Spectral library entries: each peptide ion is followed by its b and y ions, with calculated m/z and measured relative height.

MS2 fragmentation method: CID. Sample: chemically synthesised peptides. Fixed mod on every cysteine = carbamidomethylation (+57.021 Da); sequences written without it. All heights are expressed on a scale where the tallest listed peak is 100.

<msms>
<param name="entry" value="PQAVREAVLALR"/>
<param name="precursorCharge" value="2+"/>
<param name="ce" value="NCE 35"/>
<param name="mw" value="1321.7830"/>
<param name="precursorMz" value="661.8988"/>
<MZ>1148.679 771.472 1035.595 552.325 964.557 642.430 851.473 571.393 513.825 472.324 482.782 574.843 613.372 681.368 464.290 549.343 752.405 359.240 518.301 396.224 226.119 288.203 341.188 376.706 426.240 927.573 297.156 1026.642 386.240 1097.679</MZ>
<height>100 85 75 62 60 58 56 37 35 23 23 23 23 23 19 19 17 15 15 12 10 10 10 10 10 8 6 6 4 2</height>
<ion>"b11+" "y7+" "b10+" "b5+" "b9+" "y6+" "b8+" "y5+" "y9++" "y4+" "b9++" "b11++" "y11++" "b6+" "y8++" "y10++" "b7+" "y3+" "b10++" "b4+" "b2+" "y2+" "b6++" "b7++" "b8++" "y8+" "b3+" "y9+" "y7++" "y10+"</ion>
</msms>

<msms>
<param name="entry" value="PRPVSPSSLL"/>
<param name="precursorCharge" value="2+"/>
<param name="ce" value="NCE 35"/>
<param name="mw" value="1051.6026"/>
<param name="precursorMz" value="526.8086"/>
<MZ>461.261 404.719 516.303 808.431 537.314 254.161 799.456 450.282 921.515 245.186 361.203 603.335 721.399 351.214</MZ>
<height>100 27 20 20 15 14 14 12 11 8 6 5 5 1</height>
<ion>"b9++" "b8++" "y5+" "b8+" "b5+" "b2+" "y8+" "b4+" "b9+" "y2+" "b7++" "y6+" "b7+" "b3+"</ion>
</msms>

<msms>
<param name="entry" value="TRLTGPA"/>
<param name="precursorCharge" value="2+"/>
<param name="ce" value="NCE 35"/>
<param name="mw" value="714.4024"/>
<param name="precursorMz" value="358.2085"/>
<MZ>313.685 529.309 472.288 244.129 187.108 458.261 371.240 345.177 258.156 614.362</MZ>
<height>100 97 92 77 53 26 25 22 20 2</height>
<ion>"b6++" "b5+" "b4+" "y3+" "y2+" "y5+" "b3+" "y4+" "b2+" "y6+"</ion>
</msms>

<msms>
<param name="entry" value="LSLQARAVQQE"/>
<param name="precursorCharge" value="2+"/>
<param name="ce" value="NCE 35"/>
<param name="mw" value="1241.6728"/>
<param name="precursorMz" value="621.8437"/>
<MZ>839.510 967.568 548.317 404.178 521.786 669.404 801.421 276.119 513.303 730.384 484.288 740.441 574.283 929.480 565.302 442.266 503.246 1095.627 1042.564 420.259 465.244 201.123 401.214</MZ>
<height>100 71 67 21 20 18 18 17 17 16 13 13 11 11 7 6 6 5 3 2 2 1 1</height>
<ion>"b8+" "b9+" "b10++" "y3+" "y9++" "b6+" "y7+" "y2+" "b5+" "y6+" "b9++" "b7+" "y5+" "y8+" "y10++" "b4+" "y4+" "b10+" "y9+" "b8++" "y8++" "b2+" "y7++"</ion>
</msms>

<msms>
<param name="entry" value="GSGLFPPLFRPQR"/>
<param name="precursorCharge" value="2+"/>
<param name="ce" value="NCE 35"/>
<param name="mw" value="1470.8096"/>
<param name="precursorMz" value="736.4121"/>
<MZ>505.798 1010.589 579.333 400.230 703.400 1297.705 1072.594 707.901 913.537 462.235 664.385 315.166 457.272 635.875 556.331 1157.658 916.493 1270.742 559.287 769.424 656.340 816.484 303.178 649.356</MZ>
<height>100 63 34 32 28 25 24 15 14 11 11 9 9 8 6 6 5 5 4 4 3 3 1 1</height>
<ion>"y8++" "y8+" "y9++" "y3+" "y5+" "b12+" "b10+" "y12++" "y7+" "b5+" "y11++" "b4+" "y7++" "y10++" "y4+" "y9+" "b9+" "y10+" "b6+" "b8+" "b7+" "y6+" "y2+" "b12++"</ion>
</msms>

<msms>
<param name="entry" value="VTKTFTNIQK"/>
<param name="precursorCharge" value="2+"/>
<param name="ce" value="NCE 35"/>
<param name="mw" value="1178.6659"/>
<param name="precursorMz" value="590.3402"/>
<MZ>490.282 851.462 540.806 750.414 979.557 603.346 430.266 1033.568 502.298 905.509 329.218 517.287 577.334 388.255 678.382 792.425 275.171 201.123 453.258 1080.605</MZ>
<height>100 97 59 51 22 19 17 15 11 10 8 8 7 6 6 5 4 3 3 2</height>
<ion>"y8++" "y7+" "y9++" "y6+" "y8+" "y5+" "b4+" "b9+" "y4+" "b8+" "b3+" "b9++" "b5+" "y3+" "b6+" "b7+" "y2+" "b2+" "b8++" "y9+"</ion>
</msms>

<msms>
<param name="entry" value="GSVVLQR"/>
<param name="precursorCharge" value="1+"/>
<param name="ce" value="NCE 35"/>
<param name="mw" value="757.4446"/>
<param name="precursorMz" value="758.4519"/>
<MZ>343.198 456.282 416.262 515.330 614.398 244.129 584.340 303.178 701.430</MZ>
<height>100 79 55 51 47 42 40 26 23</height>
<ion>"b4+" "b5+" "y3+" "y4+" "y5+" "b3+" "b6+" "y2+" "y6+"</ion>
</msms>

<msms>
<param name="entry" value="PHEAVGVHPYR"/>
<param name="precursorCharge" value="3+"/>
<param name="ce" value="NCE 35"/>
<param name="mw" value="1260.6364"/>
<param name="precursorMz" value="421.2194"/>
<MZ>435.199 514.270 235.119 414.212 449.748 582.799 690.357 286.651 364.162 572.294 591.289 728.384 218.103 175.119 336.185 338.182 267.637 534.267 671.362 827.416 898.489</MZ>
<height>100 96 72 66 32 30 30 28 19 19 8 8 6 4 4 4 2 2 2 2 2</height>
<ion>"b4+" "y9++" "b2+" "b8++" "y8++" "y10++" "b7+" "y4++" "b3+" "y4+" "b6+" "y6+" "b4++" "y1+" "y5++" "y2+" "b5++" "b5+" "y5+" "b8+" "y8+"</ion>
</msms>